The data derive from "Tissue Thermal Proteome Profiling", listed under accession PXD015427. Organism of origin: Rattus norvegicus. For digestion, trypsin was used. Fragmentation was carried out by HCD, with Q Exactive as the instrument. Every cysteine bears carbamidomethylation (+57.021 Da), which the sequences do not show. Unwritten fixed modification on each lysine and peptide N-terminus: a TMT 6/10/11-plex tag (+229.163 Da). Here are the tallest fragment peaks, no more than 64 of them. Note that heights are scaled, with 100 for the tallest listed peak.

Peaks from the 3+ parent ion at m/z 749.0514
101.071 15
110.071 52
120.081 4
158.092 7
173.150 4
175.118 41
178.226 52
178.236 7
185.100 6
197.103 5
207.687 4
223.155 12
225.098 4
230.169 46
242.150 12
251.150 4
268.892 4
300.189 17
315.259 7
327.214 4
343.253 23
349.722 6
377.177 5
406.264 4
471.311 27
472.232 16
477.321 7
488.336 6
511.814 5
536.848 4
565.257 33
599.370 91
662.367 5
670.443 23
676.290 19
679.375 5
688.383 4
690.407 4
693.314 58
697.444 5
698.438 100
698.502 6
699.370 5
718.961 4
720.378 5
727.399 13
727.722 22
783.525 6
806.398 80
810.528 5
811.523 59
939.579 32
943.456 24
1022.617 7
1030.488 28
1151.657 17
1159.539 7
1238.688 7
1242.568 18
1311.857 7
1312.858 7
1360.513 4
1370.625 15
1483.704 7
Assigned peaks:
mz,ion
175.118,y1
377.177,y3
565.257,y5
693.314,y6
806.398,y7
943.456,y8
472.232,y8^2+
1030.488,y9
1159.539,y10
343.253,b1
471.311,b2
599.370,b3
698.438,b4
811.523,b5
939.579,b6
720.378,b10^2+
158.092,y1-NH3
676.290,y6-NH3
1242.568,y11-CH4SO
1370.625,y12-CH4SO
1483.704,y13-CH4SO
1022.617,b7-CH4SO
1151.657,b8-CH4SO
1238.688,b9-CH4SO
315.259,a1
670.443,a4
783.525,a5
727.722,precursor-CH4SO^3+
197.103,int(SH-CO)
223.155,int(HI-CO)
225.098,int(SH)
242.150,int(LQ)
251.150,int(HI)
101.071,immonium Q
110.071,immonium H
230.169,intact tag
Putative IDs: {"LQQVLQM(ox)ESHIQSTSDR": "very strong, 99%"}
Modified residues: oxidation on M7
Chemical formula: C90[13C]4H158N27[15N]O33S
Theoretical neutral mass: 2244.1371 Da
Precursor error: -2.1 ppm
Intensity explained: 82%
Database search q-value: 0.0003
Protein match: Importin subunit beta-1 (Kpnb1, P52296)
Measured neutral mass: 2244.132 Da
Order not shown by the fragments: S13-T14, S15-D16